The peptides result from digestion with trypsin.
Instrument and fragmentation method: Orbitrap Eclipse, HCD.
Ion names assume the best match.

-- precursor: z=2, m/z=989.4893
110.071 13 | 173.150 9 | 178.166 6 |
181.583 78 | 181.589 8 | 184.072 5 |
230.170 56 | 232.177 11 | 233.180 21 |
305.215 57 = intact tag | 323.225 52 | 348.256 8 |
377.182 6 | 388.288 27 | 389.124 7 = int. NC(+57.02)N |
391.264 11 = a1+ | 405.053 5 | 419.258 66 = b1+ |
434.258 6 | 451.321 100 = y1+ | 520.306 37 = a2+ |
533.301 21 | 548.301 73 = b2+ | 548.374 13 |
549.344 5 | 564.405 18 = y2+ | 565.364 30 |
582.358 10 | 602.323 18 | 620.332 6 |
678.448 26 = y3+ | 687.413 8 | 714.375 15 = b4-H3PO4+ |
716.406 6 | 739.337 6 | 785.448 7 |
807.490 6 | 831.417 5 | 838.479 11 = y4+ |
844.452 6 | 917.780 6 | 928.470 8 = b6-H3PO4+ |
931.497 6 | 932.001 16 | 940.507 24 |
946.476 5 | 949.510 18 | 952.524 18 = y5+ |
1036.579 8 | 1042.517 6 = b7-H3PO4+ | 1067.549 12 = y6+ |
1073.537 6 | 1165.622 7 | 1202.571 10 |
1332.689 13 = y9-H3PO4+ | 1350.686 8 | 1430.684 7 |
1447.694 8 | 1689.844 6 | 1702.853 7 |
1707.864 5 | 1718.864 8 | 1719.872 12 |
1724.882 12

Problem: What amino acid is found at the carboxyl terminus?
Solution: Lysine, written K.

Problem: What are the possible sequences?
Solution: (+304.21)-NEPS(+79.97)VDNC(+57.02)NIK(+304.21), probability 90%

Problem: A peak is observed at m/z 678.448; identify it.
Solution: Peak m/z 678.448 -> y3+: the last 3 residues (NIK), charge 1+.

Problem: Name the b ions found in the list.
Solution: b1 and b2.